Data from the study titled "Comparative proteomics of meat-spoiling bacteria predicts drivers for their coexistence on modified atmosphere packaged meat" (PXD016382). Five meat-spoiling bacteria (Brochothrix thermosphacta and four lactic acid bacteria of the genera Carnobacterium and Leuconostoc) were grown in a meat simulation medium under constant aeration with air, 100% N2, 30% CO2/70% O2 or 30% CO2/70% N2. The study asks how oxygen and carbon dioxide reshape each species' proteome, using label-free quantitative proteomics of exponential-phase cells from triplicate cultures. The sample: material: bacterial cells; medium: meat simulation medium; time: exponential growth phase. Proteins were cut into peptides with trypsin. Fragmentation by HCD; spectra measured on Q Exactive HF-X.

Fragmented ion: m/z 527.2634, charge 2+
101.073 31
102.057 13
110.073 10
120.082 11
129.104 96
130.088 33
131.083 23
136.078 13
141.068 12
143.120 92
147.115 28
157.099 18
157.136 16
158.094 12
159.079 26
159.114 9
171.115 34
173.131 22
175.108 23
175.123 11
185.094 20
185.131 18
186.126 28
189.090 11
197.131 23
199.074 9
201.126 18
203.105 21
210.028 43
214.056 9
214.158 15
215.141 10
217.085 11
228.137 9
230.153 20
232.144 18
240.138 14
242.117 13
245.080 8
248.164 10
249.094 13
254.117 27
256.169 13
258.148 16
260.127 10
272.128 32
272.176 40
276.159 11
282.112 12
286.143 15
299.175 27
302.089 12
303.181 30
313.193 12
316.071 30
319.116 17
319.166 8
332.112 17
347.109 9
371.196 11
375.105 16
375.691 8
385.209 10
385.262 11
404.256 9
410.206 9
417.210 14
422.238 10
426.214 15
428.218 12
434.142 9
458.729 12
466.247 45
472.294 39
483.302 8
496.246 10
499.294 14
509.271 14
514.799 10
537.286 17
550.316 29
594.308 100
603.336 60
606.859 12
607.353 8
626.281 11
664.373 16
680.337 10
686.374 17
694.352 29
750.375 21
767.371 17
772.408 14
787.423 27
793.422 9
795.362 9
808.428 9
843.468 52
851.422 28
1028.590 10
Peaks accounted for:
y1 +R	175.12
y2 +P	272.18
y3 +I	385.26
y4 +S	472.29
y5 +M	603.34
y6 +M(+15.99)	750.38
y6^2	375.69
y7 +T	851.42
y7^2	426.21
b2 +TT	203.11
y1-NH3	158.09
y4-NH3^2	228.14
y6-CH4SO	686.37
y7-CH4SO	787.42
y7-H2O^2	417.21
b2-H2O	185.09
b3-H2O	286.14
a2	175.11
a3	276.16
Ranking:
#1 TTTM(+15.99)MSIPR 0.99
Elemental formula: C42H76N12O15S2
Bonds covered: 7 of 8